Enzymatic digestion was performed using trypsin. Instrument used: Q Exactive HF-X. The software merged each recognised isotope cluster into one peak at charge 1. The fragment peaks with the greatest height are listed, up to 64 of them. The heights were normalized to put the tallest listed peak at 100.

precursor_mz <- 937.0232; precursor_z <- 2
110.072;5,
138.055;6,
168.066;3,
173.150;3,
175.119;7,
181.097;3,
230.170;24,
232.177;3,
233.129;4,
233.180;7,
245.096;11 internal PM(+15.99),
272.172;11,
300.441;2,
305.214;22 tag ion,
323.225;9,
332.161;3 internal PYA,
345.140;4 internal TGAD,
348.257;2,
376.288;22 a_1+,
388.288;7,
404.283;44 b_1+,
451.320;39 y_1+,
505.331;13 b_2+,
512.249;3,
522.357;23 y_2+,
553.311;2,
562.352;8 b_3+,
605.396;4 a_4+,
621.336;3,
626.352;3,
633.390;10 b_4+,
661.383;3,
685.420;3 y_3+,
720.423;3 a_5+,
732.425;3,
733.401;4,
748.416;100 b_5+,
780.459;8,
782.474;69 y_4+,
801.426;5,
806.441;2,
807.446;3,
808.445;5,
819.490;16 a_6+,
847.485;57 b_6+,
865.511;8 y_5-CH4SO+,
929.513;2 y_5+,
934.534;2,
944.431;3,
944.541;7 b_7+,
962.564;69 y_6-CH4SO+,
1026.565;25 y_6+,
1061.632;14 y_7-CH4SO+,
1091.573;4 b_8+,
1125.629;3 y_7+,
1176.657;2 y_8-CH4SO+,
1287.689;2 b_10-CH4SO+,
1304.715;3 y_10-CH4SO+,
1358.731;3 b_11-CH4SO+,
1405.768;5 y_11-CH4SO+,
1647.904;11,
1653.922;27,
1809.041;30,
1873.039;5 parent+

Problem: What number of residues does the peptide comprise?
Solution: 12 residues.

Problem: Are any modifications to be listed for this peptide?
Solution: The answer is yes: a TMTpro tag on the N-terminus, oxidation on M8 and a TMTpro tag on K12.

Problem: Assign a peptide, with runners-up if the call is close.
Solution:
1) (+304.21)-VTGADVPM(+15.99)PYAK(+304.21) (0.99)

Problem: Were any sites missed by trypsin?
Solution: It has none.

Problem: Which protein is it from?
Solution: Pyruvate dehydrogenase E1 component subunit beta, mitochondrial (PDHB, P11177), residues 325 to 336.